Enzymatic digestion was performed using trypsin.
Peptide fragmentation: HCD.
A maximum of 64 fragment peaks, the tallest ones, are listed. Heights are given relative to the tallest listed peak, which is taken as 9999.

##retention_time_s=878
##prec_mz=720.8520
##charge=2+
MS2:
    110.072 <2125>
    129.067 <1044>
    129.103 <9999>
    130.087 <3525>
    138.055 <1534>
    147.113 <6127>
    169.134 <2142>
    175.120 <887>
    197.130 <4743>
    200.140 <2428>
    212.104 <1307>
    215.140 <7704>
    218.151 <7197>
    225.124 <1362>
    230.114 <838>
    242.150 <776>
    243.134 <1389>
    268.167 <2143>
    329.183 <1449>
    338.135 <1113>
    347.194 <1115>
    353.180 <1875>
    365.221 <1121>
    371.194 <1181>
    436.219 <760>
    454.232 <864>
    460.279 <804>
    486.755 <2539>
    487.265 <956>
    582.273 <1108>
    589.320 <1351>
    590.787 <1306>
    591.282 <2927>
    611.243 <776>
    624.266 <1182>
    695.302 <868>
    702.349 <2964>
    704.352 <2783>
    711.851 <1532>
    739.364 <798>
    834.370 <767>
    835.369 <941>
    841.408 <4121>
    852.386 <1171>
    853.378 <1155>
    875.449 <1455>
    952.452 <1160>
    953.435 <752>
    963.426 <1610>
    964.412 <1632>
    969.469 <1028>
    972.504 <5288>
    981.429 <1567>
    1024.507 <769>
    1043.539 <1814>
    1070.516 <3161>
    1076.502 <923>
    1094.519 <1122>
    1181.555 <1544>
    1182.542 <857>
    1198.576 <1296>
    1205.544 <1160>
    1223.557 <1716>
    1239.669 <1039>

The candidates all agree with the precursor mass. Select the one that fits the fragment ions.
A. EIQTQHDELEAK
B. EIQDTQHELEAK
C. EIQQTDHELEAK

A, peptide EIQTQHDELEAK. Compare the matched b and y ions: 16 for A, 13 for B and 14 for C.

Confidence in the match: 0.99
Identified fragments:
- y1, 147.113
- y2, 218.151
- y3, 347.194
- y4, 460.279
- y5, 589.320
- y6, 704.352
- y7, 841.408
- y8, 969.469
- y9, 1070.516
- y10, 1198.576
- b2, 243.134
- b3, 371.194
- b7, 852.386
- b8, 981.429
- b9, 1094.519
- b10, 1223.557
- y1-H2O, 129.103
- y1-NH3, 130.087
- y2-H2O, 200.140
- y3-H2O, 329.183
- y10-NH3, 1181.555
- y10-H2O++, 590.787
- y10-NH3++, 591.282
- b2-H2O, 225.124
- b3-H2O, 353.180
- b4-H2O, 454.232
- b7-H2O, 834.370
- b7-NH3, 835.369
- b8-H2O, 963.426
- b8-NH3, 964.412
- b9-H2O, 1076.502
- b10-H2O, 1205.544
- a2, 215.140
- a8, 953.435
- precursor-H2O++, 711.851
- int(QT-H2O), 212.104
- int(QT), 230.114
- int(IQ), 242.150
- imm H, 110.072